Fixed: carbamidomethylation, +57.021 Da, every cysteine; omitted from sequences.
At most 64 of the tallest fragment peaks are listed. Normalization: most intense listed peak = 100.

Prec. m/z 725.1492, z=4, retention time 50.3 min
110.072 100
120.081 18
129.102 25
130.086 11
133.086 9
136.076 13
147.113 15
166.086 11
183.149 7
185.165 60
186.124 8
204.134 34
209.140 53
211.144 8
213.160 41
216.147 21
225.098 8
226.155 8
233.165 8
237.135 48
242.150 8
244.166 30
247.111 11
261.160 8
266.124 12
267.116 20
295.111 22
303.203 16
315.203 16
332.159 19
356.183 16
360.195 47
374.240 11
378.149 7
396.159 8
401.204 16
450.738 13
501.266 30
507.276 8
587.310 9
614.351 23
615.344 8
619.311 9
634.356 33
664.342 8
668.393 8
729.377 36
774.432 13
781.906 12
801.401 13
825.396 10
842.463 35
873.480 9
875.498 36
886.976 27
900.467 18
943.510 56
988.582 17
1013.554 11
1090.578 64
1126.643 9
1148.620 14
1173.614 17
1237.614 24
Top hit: HVHQIDAVLLSHPDPLHLGALPYAVGK
Est. probability: 0.99
PTMs: none; Elemental formula: C134H209N37O35; Error: -1.2 ppm; Intensity explained: 55%; Bond coverage: 15 of 26; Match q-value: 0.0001; Precursor neutral mass: 2896.568 Da
Ions assigned: immonium H = 110.072, y1-H2O = 129.102, y1-NH3 = 130.086, immonium Y = 136.076, y1 = 147.113, int PL-CO = 183.149, int VL-CO = 185.165, y2-H2O = 186.124, y2 = 204.134, a2 = 209.140, int PL = 211.144, int VL = 213.160, int SH = 225.098, b2 = 237.135, int QI = 242.150, int HQ = 266.124, y3 = 303.203, int PYA = 332.159, b3-H2O = 356.183, y4 = 374.240, b7^2 = 401.204, b8^2 = 450.738, b9^2 = 507.276, y6 = 634.356, y13^2 = 668.393, y15^2 = 774.432, b14^2 = 781.906, b7 = 801.401, y9 = 875.498, b16^2 = 886.976, b8 = 900.467, y10 = 988.582, b9 = 1013.554, b10 = 1126.643

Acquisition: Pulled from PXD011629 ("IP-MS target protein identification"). The sample: material: SDS-PAGE gel band of immunoprecipitate; treatment: immunoprecipitation with monoclonal antibody; extract: antibody pull-down, in-gel digest. Protein digestion was performed with trypsin. The fragments were produced by HCD.